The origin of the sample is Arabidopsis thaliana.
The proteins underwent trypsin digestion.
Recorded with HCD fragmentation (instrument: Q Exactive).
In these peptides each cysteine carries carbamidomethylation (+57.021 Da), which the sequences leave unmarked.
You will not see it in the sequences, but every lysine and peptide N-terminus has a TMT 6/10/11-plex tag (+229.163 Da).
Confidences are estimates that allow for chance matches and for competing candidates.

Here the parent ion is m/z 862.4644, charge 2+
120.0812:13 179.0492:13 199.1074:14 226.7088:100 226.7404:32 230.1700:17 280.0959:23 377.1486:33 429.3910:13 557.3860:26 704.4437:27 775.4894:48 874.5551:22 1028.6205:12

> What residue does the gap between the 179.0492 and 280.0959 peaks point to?
Gap of 101.0467 observed, consistent with residue mass 101.0477 for threonine (T).

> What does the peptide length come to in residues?
14 residues.

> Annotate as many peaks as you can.
120.0812 imm(F), 179.0492 y1, 199.1074 int(TP), 230.1700 intact tag, 280.0959 y2, 377.1486 y3, 557.3860 b3, 704.4437 b4, 775.4894 b5, 874.5551 b6, 1028.6205 b8

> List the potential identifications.
TILFAVPGAFTPTC
Confidence: secure, 99%
Not ruled out: none in contention

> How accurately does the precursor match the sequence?
A theoretical m/z of 862.4682 puts the error at -4.4 ppm.

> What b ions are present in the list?
b3, b4, b5, b6 and b8.

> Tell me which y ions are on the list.
y1, y2 and y3.

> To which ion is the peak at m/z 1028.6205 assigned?
m/z 1028.6205 is assigned as b8, that is, the first 8 residues (TILFAVPG), charge 1+.